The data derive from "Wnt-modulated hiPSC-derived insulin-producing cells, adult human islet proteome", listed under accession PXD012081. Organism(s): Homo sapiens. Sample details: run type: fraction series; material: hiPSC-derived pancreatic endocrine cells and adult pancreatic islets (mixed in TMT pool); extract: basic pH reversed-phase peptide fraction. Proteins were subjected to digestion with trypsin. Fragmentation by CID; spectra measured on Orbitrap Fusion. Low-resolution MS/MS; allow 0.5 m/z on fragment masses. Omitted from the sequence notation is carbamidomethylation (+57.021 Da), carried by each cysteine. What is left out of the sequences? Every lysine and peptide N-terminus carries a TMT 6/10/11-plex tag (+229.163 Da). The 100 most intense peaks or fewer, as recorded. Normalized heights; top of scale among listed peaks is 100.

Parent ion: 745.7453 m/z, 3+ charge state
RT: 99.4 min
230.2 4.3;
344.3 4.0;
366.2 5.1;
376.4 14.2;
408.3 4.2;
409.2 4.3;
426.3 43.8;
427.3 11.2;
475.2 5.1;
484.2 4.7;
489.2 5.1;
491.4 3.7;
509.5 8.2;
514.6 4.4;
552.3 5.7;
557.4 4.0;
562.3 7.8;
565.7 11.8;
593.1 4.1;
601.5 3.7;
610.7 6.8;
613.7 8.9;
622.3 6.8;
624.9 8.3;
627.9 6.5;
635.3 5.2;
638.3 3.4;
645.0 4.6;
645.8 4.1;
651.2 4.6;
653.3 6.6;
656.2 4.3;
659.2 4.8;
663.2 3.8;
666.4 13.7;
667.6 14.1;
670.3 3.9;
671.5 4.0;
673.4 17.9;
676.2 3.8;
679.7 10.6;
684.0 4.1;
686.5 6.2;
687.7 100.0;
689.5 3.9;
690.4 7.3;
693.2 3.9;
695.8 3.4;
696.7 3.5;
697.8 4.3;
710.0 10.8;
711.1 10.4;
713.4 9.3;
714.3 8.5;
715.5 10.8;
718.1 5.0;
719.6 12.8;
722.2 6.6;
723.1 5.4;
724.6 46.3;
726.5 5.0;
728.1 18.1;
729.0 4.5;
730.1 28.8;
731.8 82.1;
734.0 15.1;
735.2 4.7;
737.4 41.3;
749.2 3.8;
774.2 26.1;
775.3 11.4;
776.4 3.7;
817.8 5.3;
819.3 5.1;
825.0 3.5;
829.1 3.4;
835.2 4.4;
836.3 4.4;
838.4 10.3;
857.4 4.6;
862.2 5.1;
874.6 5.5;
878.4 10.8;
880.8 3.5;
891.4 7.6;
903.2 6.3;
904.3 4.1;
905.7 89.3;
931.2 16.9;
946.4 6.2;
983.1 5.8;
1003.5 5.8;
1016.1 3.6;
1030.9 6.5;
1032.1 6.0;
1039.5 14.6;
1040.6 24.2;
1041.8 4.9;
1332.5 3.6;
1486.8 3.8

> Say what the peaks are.
344.3 (b(1)), 408.3 (y(4)-H2O), 409.2 (y(4)-NH3), 426.3 (y(4)), 427.3 (y(4) M+1), 475.2 (b(2)), 562.3 (b(3)), 635.3 (y(6)-NH3), 659.2 (b(4)), 687.7 (b(8)^2), 731.8 (y(11)^2), 774.2 (b(5)), 775.3 (b(5) M+1), 905.7 (b(12)^2), 1486.8 (b(9))

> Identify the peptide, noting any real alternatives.
NMSPDEIKIPPEPPGR
Probability: 99%

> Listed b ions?
b1, b2, b3, b4, b5, b8, b9 and b12.

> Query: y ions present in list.
y4 and y11.